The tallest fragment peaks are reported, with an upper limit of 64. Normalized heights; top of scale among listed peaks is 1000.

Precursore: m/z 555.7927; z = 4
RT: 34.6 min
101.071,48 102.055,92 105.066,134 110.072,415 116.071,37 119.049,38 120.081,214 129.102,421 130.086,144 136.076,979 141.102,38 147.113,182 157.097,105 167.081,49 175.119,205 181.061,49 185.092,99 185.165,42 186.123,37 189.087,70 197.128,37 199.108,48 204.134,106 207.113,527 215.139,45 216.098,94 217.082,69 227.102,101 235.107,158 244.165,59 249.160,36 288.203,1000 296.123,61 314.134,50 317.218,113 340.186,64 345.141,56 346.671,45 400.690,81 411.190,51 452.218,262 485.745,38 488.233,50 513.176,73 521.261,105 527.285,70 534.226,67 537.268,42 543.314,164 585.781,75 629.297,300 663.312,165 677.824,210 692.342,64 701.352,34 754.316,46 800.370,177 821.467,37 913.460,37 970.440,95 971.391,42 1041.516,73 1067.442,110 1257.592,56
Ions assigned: y1 at 147.113, y2 at 204.134, y3 at 317.218, y5 at 543.314, b2 at 216.098, b3 at 345.141, b12²⁺ at 701.352, y1-H2O at 129.102, y1-NH3 at 130.086, y2-H2O at 186.123, b9-NH3²⁺ at 537.268, b12-H2O²⁺ at 692.342, int PES-H2O at 296.123, int PES at 314.134, int LPE at 340.186, imm Q at 101.071, imm E at 102.055, imm H at 110.072, imm Y at 136.076
Candidate: SQELHLRPESHSYLPELGK
Probability correct: 90%
Modified residues: none
Formula: C98H154N28O31
Precursor mass error: +3.7 ppm
Intensity explained: 37%
Bond coverage: 7 of 18
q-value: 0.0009
Protein: Nuclear receptor corepressor 2 (NCOR2, Q9Y618)
Species: Homo sapiens
Measured neutral mass: 2219.142 Da
Stretches of unproven order: S1-Q2, L4-S12, Y13-L14, P15-E16

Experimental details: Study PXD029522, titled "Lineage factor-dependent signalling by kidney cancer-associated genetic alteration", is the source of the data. The sample under study is from Homo sapiens. Sample details: material: cells; health: clear cell renal cell carcinoma; treatment: anti-PAX8 pull-down. Peptides were produced with trypsin as the protease. These are HCD spectra acquired on Q Exactive.